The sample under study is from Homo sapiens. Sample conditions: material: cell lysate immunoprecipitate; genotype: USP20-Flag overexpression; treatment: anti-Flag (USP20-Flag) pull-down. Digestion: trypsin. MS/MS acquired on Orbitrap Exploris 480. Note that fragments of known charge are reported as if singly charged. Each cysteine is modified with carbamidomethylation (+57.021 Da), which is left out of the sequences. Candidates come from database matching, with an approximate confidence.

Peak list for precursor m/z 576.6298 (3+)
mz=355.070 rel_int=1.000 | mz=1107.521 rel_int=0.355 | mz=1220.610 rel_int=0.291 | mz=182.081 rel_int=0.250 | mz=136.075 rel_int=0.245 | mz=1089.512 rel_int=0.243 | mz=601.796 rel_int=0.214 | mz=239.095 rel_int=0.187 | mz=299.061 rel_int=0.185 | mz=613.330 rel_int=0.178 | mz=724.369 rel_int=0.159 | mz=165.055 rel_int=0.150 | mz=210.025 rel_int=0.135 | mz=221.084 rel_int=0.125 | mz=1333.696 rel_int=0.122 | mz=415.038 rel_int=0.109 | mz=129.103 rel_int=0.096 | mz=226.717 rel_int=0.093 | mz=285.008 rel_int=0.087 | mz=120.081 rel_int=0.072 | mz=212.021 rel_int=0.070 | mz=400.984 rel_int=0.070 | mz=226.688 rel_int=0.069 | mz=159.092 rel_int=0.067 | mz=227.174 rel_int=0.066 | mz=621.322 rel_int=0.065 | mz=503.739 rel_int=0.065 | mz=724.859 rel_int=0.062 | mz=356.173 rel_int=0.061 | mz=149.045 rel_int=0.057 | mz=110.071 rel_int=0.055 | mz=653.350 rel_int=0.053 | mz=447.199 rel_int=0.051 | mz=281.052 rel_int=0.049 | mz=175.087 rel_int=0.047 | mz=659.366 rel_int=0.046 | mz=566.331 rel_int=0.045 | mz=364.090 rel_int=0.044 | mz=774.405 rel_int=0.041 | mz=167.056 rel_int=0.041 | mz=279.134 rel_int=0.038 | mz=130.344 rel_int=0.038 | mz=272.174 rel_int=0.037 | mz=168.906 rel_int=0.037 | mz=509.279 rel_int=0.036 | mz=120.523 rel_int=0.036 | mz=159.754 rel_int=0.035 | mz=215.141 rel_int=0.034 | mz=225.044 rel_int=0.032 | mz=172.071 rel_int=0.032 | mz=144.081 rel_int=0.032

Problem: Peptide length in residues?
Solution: 15 residues in total.

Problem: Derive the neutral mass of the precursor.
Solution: 1726.868 Da, from (m/z − 1.00728) × 3.

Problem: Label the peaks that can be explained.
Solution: y1 (182.08) | b3 (356.17) | b8++ (447.20) | b9++ (503.74) | b10 (1107.52) | b11 (1220.61) | b12 (1333.70) | b13++ (724.37) | y11-H2O++ (621.32) | b10-H2O (1089.51) | b11-H2O++ (601.80) | imm. H (110.07) | imm. F (120.08) | imm. Y (136.08)

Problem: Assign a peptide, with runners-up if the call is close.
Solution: FAHIDGDHLTLLNVY (0.99)

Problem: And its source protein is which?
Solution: ATP-dependent RNA helicase DHX15 (DHX15, O43143), residues 617 to 631.